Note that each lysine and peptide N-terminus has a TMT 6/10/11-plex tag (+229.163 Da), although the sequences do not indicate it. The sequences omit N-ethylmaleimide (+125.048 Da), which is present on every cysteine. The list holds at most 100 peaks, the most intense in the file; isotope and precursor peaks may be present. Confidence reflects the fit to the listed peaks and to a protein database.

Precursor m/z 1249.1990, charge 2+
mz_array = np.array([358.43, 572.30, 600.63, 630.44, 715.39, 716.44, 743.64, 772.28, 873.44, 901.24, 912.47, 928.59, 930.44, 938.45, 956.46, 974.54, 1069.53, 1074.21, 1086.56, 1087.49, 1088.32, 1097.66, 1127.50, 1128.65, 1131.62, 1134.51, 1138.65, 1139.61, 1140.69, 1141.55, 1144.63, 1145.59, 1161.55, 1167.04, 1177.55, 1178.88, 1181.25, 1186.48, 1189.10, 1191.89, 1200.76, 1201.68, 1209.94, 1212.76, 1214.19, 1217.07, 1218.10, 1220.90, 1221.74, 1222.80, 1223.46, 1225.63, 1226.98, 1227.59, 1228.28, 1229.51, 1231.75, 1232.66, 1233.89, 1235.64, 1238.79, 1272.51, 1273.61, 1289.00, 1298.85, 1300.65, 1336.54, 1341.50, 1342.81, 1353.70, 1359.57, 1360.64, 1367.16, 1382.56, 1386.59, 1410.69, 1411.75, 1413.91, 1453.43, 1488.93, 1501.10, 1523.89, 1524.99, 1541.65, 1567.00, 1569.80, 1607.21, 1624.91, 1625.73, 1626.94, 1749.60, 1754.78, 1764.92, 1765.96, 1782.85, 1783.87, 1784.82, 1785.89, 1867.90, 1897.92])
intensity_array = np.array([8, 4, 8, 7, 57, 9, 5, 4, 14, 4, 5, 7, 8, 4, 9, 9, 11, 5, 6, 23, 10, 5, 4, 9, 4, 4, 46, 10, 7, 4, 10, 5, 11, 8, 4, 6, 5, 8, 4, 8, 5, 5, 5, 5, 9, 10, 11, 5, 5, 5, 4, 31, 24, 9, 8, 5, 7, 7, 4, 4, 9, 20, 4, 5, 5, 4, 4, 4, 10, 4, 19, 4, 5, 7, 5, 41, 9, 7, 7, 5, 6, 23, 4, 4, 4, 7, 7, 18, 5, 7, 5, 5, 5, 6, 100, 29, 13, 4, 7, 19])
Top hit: QLEN[Deamidated]GTTLGQSPLGQIQLTIR, very high
Molecular formula: C105[13C]4H186N29[15N]O36; Backbone bonds with an ion: 13 of 20; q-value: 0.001; Protein: Extended synaptotagmin-2 (Esyt2, Q3TZZ7); Organism: Mus musculus; Order not shown by the fragments: Q1-E3, P12-L13, Q17-R21
Explained peaks: 572.30 a3, 630.44 y5, 715.39 b4, 716.44 b4 isotope, 772.28 b5, 873.44 b6, 928.59 y8, 956.46 b7-H2O, 974.54 b7, 1069.53 b8-H2O, 1087.49 b8, 1088.32 b8 isotope, 1127.50 b9-NH3, 1138.65 y10, 1139.61 y10 isotope, 1144.63 b9, 1145.59 b9 isotope, 1225.63 y11, 1272.51 b10, 1273.61 b10 isotope, 1341.50 b11-H2O, 1353.70 y12, 1359.57 b11, 1360.64 b11 isotope, 1410.69 y13, 1411.75 y13 isotope, 1523.89 y14, 1524.99 y14 isotope, 1569.80 b13, 1624.91 y15, 1625.73 y15 isotope, 1626.94 b14, 1754.78 b15, 1764.92 y17-H2O, 1782.85 y17, 1783.87 y17 isotope, 1867.90 b16, 1897.92 y18

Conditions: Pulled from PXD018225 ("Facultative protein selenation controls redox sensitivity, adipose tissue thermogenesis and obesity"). The biological source of the sample is Mus musculus. The digest was prepared with trypsin. Acquired on LTQ Orbitrap Velos with CID. Fragment tolerance: 0.5 m/z.